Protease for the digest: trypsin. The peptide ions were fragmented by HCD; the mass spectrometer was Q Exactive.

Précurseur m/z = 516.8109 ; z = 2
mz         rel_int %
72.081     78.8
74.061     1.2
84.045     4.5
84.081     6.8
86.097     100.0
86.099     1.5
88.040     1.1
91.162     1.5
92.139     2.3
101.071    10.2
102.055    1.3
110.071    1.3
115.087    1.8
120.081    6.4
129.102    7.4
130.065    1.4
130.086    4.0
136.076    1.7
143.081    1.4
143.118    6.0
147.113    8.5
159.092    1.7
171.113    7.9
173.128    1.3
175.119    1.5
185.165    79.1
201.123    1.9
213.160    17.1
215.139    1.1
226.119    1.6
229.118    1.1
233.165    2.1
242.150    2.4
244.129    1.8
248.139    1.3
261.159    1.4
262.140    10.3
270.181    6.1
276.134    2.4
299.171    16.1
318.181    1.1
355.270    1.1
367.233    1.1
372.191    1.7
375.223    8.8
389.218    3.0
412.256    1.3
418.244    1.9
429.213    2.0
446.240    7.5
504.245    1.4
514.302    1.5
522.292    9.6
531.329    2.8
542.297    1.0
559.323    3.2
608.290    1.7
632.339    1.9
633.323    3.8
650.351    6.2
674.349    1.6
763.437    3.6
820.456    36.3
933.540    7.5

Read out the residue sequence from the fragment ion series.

Neutral mass 1031.607 Da (precursor m/z 516.8109, 2+).

Series: y; read from: C-terminus; start: water plus a proton (19.018):
y1 147.113: +128.095 = K
y2 262.140: +115.027 = D
y3 375.223: +113.083 = L/I
y4 522.292: +147.069 = F
y5 650.351: +128.059 = Q
y6 763.437: +113.086 = L/I
y7 820.456: +57.019 = G
y8 933.540: +113.084 = L/I
Final y -> MH+: 99.07 = V

The b series is read from the N-terminus and starts from a proton (1.007):
b2 213.160: +212.153 = a mass that would fit L/I + V
b3 270.181: +57.021 = G

The peptide matched here is VLGLQFLDK; its mass is calculated as 1031.602 Da. These steps cannot tell L from I.

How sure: 99%
Assigned peaks:
- Imm-V, 72.081
- Imm-Q-NH3, 84.045
- Imm-K-NH3, 84.081
- Imm-L/I, 86.097
- Imm-D, 88.040
- Imm-Q, 101.071
- Imm-F, 120.081
- y1-H2O, 129.102
- y1-NH3, 130.086
- int. LG-CO, 143.118
- y1, 147.113
- int. LG, 171.113
- a2, 185.165
- int. LD-CO, 201.123
- b2, 213.160
- int. LD, 229.118
- int. FL-CO, 233.165
- int. LQ, 242.150
- y2-H2O, 244.129
- int. QF-CO, 248.139
- int. FL, 261.159
- y2, 262.140
- b3, 270.181
- int. QF, 276.134
- int. GLQ, 299.171
- y3, 375.223
- int. LQF, 389.218
- int. LGLQ, 412.256
- int. GLQF, 446.240
- int. QFLD, 504.245
- y4, 522.292
- y5-H2O, 632.339
- y5-NH3, 633.323
- y5, 650.351
- y6, 763.437
- y7, 820.456
- y8, 933.540